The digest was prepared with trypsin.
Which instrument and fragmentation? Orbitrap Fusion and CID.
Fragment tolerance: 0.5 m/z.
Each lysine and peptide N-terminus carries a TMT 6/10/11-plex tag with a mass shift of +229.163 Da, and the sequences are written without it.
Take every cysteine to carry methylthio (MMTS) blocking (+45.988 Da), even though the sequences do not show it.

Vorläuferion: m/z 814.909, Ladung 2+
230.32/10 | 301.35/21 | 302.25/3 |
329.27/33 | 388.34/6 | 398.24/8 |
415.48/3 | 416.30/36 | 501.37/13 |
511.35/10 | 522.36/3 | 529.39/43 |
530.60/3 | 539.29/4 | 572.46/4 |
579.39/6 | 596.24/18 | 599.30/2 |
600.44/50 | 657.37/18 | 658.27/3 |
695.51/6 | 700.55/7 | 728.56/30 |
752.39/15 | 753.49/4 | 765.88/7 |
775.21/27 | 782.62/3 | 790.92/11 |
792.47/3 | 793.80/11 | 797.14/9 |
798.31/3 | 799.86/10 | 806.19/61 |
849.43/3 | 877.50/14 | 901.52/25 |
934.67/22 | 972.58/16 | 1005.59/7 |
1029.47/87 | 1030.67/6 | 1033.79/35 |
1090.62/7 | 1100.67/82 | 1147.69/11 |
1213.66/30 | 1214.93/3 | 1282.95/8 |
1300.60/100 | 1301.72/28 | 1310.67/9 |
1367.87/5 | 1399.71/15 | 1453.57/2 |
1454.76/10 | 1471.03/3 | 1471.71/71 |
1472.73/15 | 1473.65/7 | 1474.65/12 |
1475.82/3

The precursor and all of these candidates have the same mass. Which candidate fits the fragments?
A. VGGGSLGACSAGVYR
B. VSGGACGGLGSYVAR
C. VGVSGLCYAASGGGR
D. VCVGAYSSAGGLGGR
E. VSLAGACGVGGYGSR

Best fit: E
Matched b and y ion counts: 4 for A, 7 for B, 5 for C, 3 for D and 24 for E.

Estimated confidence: 99%
Peak assignments: 539.29 y5; 596.24 y6; 695.51 y7; 752.39 y8; 901.52 y9; 972.58 y10; 1029.47 y11; 1100.67 y12; 1213.66 y13; 1300.60 y14; 329.27 b1; 416.30 b2; 529.39 b3; 600.44 b4; 657.37 b5; 728.56 b6; 877.50 b7; 934.67 b8; 1033.79 b9; 1090.62 b10; 1147.69 b11; 1310.67 b12; 1367.87 b13; 1454.76 b14; 522.36 y5-NH3; 579.39 y6-NH3; 398.24 b2-H2O; 511.35 b3-H2O; 301.35 a1; 388.34 a2; 501.37 a3; 572.46 a4; 700.55 a6; 849.43 a7; 1005.59 a9; 806.19 p-H2O^2+; 658.27 b5 13C; 753.49 y8 13C; 1030.67 y11 13C; 1301.72 y14 13C